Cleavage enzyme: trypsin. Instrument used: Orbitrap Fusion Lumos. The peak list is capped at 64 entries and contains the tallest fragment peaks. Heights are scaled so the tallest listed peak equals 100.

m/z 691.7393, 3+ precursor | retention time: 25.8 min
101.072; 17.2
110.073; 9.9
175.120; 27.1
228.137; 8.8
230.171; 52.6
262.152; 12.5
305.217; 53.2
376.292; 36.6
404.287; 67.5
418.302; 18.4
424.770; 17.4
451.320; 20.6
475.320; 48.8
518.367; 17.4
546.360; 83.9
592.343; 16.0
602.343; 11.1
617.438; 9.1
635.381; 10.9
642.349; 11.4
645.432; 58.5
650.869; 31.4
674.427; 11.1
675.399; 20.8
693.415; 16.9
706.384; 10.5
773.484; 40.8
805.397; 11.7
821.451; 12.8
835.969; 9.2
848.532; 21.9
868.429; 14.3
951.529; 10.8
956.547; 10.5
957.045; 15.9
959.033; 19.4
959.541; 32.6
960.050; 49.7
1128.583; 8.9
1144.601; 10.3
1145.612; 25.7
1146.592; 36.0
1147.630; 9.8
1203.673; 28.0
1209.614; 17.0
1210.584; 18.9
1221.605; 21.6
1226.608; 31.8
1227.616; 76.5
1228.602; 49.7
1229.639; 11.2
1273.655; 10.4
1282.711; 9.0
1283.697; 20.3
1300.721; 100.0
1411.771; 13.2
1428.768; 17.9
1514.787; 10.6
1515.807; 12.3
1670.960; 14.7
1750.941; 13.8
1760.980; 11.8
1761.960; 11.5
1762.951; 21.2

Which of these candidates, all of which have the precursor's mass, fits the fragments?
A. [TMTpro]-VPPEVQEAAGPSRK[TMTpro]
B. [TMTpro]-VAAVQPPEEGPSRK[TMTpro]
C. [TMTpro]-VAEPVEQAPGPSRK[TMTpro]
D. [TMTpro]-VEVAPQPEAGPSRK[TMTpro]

B, which is [TMTpro]-VAAVQPPEEGPSRK[TMTpro]. Matched b and y ion counts: 5 for A, 14 for B, 6 for C and 5 for D.

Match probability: 0.99
Annotated peaks:
101.072  Q immonium
228.137  internal VQ
305.217  cleaved tag
376.292  a1
404.287  b1
424.770  y5^2
451.320  y1
475.320  b2
518.367  a3
546.360  b3
602.343  y8^2
617.438  a4
642.349  y9-17^2
645.432  b4
650.869  y9^2
706.384  y10-17^2
773.484  b5
848.532  y5
959.541  y6-18
1203.673  y8
1282.711  b10
1283.697  y9-17
1300.721  y9
1411.771  y10-17
1428.768  y10